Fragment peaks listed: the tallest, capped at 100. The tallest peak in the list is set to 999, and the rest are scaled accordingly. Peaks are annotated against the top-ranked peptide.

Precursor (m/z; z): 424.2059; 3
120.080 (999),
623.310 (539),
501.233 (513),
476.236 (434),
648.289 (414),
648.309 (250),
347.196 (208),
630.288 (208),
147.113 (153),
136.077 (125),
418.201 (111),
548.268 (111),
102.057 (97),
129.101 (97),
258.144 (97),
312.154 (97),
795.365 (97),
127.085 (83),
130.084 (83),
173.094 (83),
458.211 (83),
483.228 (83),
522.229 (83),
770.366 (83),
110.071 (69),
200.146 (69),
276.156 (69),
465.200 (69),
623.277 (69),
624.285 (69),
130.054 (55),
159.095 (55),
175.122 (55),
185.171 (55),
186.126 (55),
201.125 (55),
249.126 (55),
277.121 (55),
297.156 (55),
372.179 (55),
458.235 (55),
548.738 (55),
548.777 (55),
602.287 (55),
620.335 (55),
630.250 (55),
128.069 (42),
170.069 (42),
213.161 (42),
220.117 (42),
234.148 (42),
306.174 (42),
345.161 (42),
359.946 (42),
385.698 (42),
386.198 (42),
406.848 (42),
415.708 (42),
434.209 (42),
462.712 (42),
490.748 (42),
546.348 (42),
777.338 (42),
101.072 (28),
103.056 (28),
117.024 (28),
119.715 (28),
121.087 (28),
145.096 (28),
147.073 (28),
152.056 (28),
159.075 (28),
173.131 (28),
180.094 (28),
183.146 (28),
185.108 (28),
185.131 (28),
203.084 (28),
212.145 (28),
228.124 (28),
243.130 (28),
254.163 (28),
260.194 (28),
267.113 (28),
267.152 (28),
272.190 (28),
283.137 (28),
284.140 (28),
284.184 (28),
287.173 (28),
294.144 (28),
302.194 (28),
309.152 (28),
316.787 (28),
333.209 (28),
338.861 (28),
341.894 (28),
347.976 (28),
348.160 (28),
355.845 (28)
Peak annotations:
m/z 147.11: y1 +K
m/z 276.16: y2 +E
m/z 347.20: y3 +A
m/z 476.24: y4 +E
m/z 623.31: y5 +F
m/z 312.15: y5++
m/z 770.37: y6 +F
m/z 186.13: b2 +KG
m/z 501.23: b5 +EGE
m/z 648.29: b6 +F
m/z 795.37: b7 +F
m/z 462.71: b8++ +E
m/z 129.10: y1-H2O
m/z 130.08: y1-NH3
m/z 258.14: y2-H2O
m/z 297.16: b3-H2O
m/z 483.23: b5-H2O
m/z 630.29: b6-H2O
m/z 287.17: a3
m/z 418.20: p-H2O+++
m/z 249.13: EF-CO internal
m/z 277.12: EF internal
m/z 102.06: Imm-E
m/z 120.08: Imm-F
Likeliest peptide: KGEGEFFEAEK
Est. probability: 99%
Molecular formula: C57H83N13O20
Calculated monoisotopic mass: 1269.5877 Da
Precursor error: +6.4 ppm
Intensity explained: 57%
Backbone bonds with an ion: 7 of 10
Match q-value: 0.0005
Stretches of unproven order: K1-G2, E3-E5

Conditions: The analysed material came from Cannabis sativa. Conditions of this sample: material: hypocotyl; treatment: cadmium + silicon. The proteins underwent trypsin digestion. For these measurements the instrument was TripleTOF 6600 and fragmentation was done by CID.